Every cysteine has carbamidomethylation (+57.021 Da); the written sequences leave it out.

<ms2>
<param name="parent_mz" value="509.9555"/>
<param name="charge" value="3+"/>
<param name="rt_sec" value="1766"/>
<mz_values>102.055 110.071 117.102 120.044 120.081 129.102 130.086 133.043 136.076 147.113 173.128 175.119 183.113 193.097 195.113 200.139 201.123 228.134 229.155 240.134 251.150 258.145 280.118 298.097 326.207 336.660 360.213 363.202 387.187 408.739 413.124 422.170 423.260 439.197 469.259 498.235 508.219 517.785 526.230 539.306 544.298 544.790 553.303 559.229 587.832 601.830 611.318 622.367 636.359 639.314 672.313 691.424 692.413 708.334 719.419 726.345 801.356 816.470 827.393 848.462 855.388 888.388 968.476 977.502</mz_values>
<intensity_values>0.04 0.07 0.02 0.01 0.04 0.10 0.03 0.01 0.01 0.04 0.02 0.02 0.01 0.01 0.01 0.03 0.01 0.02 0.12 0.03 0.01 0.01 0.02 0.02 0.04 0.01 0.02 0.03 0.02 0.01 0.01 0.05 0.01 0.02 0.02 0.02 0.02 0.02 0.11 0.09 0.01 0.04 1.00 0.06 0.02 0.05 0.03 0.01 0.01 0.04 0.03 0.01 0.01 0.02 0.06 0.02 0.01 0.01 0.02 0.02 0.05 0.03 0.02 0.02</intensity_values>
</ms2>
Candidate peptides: {"KEEPPSLRPAPPPI": 0.99}
Formula: C70H114N18O20 | Calculated monoisotopic mass: 1526.8457 Da | Error: -0.7 ppm | Intensity explained: 53% | Bond coverage: 7 of 13 | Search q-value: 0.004 | Protein match: Fibrinogen beta chain (Fgb, Q8K0E8) | Location: 43-56 | Protein's organism: Mus musculus | Specificity: one end was not made by the enzyme | Order not fixed by the main ion series: K1-E2, P4-R8, P13-I14
Peak identities: 102.055 (Imm-E), 173.128 (int SL-28), 183.113 (int SL-18), 195.113 (int PP), 201.123 (int SL), 229.155 (y2), 240.134 (b2-18), 258.145 (b2), 326.207 (y3), 363.202 (int PAPP), 387.187 (b3), 423.260 (y4), 469.259 (b8^2), 517.785 (b9^2), 544.298 (b10-18^2), 544.790 (b10-17^2), 553.303 (b10^2), 601.830 (b11^2), 622.367 (int PSLRPA)

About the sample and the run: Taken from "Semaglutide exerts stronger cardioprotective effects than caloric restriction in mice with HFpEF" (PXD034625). Sampled organism(s): Mus musculus. Recorded for this sample: material: blood plasma. Proteolytic enzyme: trypsin. Fragmentation was done with HCD.